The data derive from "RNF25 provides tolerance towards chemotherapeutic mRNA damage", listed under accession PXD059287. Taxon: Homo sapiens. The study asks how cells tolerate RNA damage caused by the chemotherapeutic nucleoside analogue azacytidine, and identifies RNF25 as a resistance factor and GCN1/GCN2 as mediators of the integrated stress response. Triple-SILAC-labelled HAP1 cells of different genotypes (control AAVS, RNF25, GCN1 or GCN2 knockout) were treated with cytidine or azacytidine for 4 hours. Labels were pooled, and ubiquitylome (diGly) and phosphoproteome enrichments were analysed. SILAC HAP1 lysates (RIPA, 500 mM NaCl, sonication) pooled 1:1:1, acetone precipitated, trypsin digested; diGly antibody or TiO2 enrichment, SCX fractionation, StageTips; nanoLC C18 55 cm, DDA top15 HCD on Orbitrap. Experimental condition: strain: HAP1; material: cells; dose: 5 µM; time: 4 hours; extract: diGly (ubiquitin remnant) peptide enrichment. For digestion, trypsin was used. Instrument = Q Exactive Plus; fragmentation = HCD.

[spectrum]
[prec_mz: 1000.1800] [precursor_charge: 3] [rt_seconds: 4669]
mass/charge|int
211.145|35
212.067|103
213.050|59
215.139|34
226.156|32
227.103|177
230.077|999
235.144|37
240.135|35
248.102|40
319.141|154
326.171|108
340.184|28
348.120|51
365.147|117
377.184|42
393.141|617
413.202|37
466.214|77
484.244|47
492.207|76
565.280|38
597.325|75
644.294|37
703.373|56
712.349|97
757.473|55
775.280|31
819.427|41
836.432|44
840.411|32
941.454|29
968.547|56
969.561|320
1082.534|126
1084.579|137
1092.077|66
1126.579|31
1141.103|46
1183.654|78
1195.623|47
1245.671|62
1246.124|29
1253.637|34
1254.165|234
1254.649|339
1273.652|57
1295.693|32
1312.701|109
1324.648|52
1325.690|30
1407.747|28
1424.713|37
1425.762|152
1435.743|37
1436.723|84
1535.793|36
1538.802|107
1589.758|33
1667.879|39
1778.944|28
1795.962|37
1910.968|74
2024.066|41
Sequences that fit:
1) DNYVPEVSALDQEIIEVDPDTK[Label:2H(4)]EMLK[Label:2H(4)] (confidence 99%)
PTMs: a SILAC label on K22 and a SILAC label on K26; Calculated mass: 2997.4980 Da; Mass error: +6.7 ppm; Matched intensity: 64%; Bond coverage: 15 of 25; Protein: Small ribosomal subunit protein eS17 (RPS17, P08708); Location: 82-107; Order taken from the database: D1-N2, P5-E6, V7-A9, E13-I14, P19-D20, T21-L25
Peak annotations:
m/z 230.077: b2+
m/z 393.141: b3+
m/z 969.561: y8+
m/z 1254.165: y22++
m/z 227.103: int(PE)
m/z 1425.762: y12+
m/z 1084.579: y9+
m/z 365.147: a3+
m/z 1312.701: y11+
m/z 326.171: int(VPE)
m/z 212.067: b2-H2O+
m/z 1183.654: y10+
m/z 492.207: b4+
m/z 597.325: int(PEVSAL)
m/z 1910.968: y16+
m/z 213.050: b2-NH3+
m/z 757.473: y6+
m/z 484.244: int(PEVSA)
m/z 1141.103: y20++
m/z 377.184: int(NYV)
m/z 2024.066: y17+
m/z 1667.879: y14+
m/z 413.202: int(PEVS)
m/z 1424.713: b25++
m/z 1795.962: y15+
m/z 1407.747: y12-H2O+
m/z 1778.944: y15-NH3+